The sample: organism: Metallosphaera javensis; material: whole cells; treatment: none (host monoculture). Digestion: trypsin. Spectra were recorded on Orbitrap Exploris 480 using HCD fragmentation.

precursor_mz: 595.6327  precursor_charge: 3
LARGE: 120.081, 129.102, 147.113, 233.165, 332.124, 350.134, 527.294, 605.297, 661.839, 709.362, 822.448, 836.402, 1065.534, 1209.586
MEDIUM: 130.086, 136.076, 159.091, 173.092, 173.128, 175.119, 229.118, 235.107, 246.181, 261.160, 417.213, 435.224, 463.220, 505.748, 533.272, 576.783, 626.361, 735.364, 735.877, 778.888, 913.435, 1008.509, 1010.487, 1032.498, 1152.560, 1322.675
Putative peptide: IN(+0.98)SFIGSGGELGYRGEK, probability 99%
Modified residues: deamidation on N2
Chemical formula: C78H121N21O27
Calculated mass: 1783.8741 Da
Precursor mass error: +1.2 ppm
Share of listed intensity explained: 80%
Observed mass: 1783.876 Da
Assigned peaks:
120.08 F immonium
129.10 y1-H2O
130.09 y1-NH3
136.08 Y immonium
147.11 y1
229.12 b2
233.17 FI-CO internal
235.11 SF internal
261.16 FI internal
332.12 N(+0.98)SF-H2O internal
350.13 N(+0.98)SF internal
435.22 a4
463.22 b4
533.27 y10++
576.78 y11++
605.30 y12++
661.84 y13++
709.36 y6
735.36 y14++
778.89 y15++
822.45 y7
836.40 y16++
1008.51 y9
1065.53 y10
1152.56 y11
1209.59 y12
1322.68 y13